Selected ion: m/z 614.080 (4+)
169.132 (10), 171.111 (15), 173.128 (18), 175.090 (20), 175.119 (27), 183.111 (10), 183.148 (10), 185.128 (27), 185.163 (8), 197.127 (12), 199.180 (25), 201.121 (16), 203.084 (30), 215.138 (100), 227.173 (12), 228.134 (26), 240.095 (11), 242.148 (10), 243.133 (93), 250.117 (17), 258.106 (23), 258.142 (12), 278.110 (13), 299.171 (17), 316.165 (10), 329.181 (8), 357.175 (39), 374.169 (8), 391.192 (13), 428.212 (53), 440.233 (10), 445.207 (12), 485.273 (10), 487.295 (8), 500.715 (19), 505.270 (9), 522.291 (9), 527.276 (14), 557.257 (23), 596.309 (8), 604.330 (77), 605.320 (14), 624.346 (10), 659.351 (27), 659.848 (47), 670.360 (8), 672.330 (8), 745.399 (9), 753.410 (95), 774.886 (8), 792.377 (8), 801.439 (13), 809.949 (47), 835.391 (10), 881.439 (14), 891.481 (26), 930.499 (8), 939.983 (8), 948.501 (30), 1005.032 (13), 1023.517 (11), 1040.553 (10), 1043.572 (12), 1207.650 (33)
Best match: LEMALNYLGIQPTKEQHQALR
How sure: 99%
Modified residues: none
Elemental formula: C108H177N31O32S
Calculated monoisotopic mass: 2452.2897 Da
Share of listed intensity explained: 72%
Bond coverage: 12 of 20
Source protein: Syntaxin-binding protein 4 (STXBP4, Q6ZWJ1)
Organism: Homo sapiens
Neutral mass: 2452.291 Da
Peak identities: 175.119 y1, 487.295 y4, 624.346 y5, 881.439 y7, 505.270 y8²⁺, 1207.650 y10, 604.330 y10²⁺, 753.410 y13²⁺, 809.949 y14²⁺, 891.481 y15²⁺, 1005.032 y17²⁺, 670.360 y17³⁺, 1040.553 y18²⁺, 243.133 b2, 374.169 b3, 445.207 b4, 672.330 b6, 835.391 b7, 948.501 b8, 659.351 y11-H2O²⁺, 659.848 y11-NH3²⁺, 801.439 y14-NH3²⁺, 939.983 y16-NH3²⁺, 215.138 a2, 171.111 internal LG, 175.090 internal MA-CO, 185.128 internal AL, 203.084 internal MA, 228.134 internal LN, 240.095 internal EQ-H2O, 242.148 internal IQ, 250.117 internal NY-CO, 258.106 internal EQ, 258.142 internal KE, 278.110 internal NY, 299.171 internal ALN, 316.165 internal MAL, 391.192 internal LNY

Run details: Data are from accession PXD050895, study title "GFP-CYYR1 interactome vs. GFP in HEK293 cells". Sample: Homo sapiens. Recorded for this sample: strain: HEK293; material: cell lysate; extract: GFP-Trap affinity pull-down. For digestion, trypsin was used. Instrument used: Q Exactive HF-X. Fragmentation used: HCD.